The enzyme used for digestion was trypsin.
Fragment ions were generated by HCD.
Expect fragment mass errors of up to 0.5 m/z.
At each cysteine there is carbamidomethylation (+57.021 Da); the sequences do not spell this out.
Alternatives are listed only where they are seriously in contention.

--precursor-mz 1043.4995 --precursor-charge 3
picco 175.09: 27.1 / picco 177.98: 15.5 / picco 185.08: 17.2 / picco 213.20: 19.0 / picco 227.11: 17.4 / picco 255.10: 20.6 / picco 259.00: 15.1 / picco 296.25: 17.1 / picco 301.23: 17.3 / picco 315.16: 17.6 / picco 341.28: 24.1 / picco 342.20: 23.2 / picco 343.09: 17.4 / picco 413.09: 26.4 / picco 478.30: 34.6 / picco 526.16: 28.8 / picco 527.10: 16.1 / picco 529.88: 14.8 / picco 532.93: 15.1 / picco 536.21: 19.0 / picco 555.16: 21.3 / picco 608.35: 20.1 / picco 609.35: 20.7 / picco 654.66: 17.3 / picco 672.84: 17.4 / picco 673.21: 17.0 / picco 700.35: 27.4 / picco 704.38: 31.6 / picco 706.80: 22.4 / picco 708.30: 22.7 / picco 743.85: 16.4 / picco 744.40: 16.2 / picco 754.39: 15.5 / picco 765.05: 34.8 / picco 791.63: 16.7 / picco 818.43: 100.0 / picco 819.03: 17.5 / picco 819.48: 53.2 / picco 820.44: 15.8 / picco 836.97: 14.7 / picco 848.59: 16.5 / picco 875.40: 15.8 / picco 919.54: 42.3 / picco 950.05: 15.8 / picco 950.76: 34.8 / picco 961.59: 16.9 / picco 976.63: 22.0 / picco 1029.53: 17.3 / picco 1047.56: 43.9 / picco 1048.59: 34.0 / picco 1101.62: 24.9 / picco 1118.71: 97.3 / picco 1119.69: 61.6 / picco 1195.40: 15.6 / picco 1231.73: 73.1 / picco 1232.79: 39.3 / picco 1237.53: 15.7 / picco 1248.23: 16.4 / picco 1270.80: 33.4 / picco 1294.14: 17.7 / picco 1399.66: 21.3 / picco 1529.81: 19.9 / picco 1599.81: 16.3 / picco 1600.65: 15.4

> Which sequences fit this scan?
- [+42.0106]-AAPDELAFHEFEEAANLLAQTPNETTTR (99%)

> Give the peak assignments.
- 818.43: y(7)
- 1118.71: y(10)
- 1231.73: y(11)
- 1119.69: y(10)+i
- 1047.56: y(9)
- 919.54: y(8)
- 1232.79: y(11)+i
- 765.05: b(13)²⁺
- 478.30: y(4)
- 1048.59: y(9)+i
- 1270.80: b(11)
- 704.38: y(6)-NH3
- 526.16: b(5)
- 700.35: b(12)²⁺
- 175.09: y(1)
- 1101.62: y(10)-NH3
- 1399.66: b(12)
- 1529.81: y(14)
- 672.84: y(12)²⁺
- 1029.53: y(9)-H2O
- 185.08: b(2)
- 791.63: b(14)-H2O²⁺
- 1599.81: b(14)
- 1600.65: b(14)+i